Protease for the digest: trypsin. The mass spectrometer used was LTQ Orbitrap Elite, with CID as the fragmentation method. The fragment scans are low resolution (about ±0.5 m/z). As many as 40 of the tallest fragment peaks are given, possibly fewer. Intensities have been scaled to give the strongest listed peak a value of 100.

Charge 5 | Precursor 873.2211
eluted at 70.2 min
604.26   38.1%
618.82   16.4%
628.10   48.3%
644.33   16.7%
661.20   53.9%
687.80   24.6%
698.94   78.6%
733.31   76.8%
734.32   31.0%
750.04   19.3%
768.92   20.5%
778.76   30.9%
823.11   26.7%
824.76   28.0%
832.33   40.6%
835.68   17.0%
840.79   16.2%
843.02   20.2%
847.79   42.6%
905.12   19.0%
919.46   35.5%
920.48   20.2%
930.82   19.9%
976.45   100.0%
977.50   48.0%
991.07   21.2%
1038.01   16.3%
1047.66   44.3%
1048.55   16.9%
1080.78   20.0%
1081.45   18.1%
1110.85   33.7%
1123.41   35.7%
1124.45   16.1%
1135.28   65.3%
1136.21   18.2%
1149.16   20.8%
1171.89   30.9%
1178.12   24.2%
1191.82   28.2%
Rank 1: EDNREFGGKPEDEQLHVLPLYKVSDVDEFGSVEAQEEK (90%)
Explained intensity: 56%
Source protein: Methylcytosine dioxygenase TET2 (TET2, Q6N021)
Protein positions: 1401-1438
Taxon: Homo sapiens
Assigned peaks: 604.26 is y5, 733.31 is y6, 832.33 is y7, 919.46 is y8, 976.45 is y9, 1123.41 is y10, 1135.28 is y20++, 1191.82 is y21++, 1110.85 is y29+++, 644.33 is b5, 687.80 is b12++, 1047.66 is b18++, 768.92 is b20+++, 823.11 is b21+++, 1080.78 is b28+++, 734.32 is y6 isotope, 920.48 is y8 isotope, 977.50 is y9 isotope, 1124.45 is y10 isotope